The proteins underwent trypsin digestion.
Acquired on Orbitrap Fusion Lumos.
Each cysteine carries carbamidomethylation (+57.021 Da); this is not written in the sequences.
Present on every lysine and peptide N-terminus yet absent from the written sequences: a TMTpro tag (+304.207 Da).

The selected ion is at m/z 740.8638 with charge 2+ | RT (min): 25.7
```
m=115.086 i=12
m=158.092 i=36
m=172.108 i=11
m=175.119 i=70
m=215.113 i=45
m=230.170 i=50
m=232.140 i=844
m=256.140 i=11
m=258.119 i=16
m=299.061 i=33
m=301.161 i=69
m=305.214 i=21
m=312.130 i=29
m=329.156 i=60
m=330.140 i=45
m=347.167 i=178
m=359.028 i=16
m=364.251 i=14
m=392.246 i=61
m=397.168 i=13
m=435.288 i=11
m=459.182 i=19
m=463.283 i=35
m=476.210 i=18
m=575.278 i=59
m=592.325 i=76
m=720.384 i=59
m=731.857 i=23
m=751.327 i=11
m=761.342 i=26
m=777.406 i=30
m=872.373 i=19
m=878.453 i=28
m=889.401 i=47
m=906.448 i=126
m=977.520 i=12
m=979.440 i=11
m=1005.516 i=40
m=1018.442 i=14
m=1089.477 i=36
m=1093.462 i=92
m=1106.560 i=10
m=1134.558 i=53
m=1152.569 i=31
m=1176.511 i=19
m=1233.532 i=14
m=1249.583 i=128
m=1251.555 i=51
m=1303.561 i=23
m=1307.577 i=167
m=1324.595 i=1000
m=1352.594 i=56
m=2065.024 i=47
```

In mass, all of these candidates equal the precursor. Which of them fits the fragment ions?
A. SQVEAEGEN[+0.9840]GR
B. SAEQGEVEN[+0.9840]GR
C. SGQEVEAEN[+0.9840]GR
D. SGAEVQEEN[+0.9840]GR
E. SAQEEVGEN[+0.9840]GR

Answer: B
Matching b and y ions: 9 for A, 18 for B, 9 for C, 9 for D and 13 for E.

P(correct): 99%
Peak annotations:
| m/z | ion |
|---|---|
| 175.119 | y1+ |
| 232.140 | y2+ |
| 347.167 | y3+ |
| 476.210 | y4+ |
| 575.278 | y5+ |
| 761.342 | y7+ |
| 889.401 | y8+ |
| 1018.442 | y9+ |
| 1089.477 | y10+ |
| 392.246 | b1+ |
| 463.283 | b2+ |
| 592.325 | b3+ |
| 720.384 | b4+ |
| 777.406 | b5+ |
| 906.448 | b6+ |
| 1005.516 | b7+ |
| 1134.558 | b8+ |
| 1249.583 | b9+ |
| 158.092 | y1-NH3+ |
| 215.113 | y2-NH3+ |
| 329.156 | y3-H2O+ |
| 330.140 | y3-NH3+ |
| 459.182 | y4-NH3+ |
| 872.373 | y8-NH3+ |
| 364.251 | a1+ |
| 435.288 | a2+ |
| 878.453 | a6+ |
| 977.520 | a7+ |
| 1106.560 | a8+ |
| 731.857 | precursor-H2O++ |
| 305.214 | whole tag |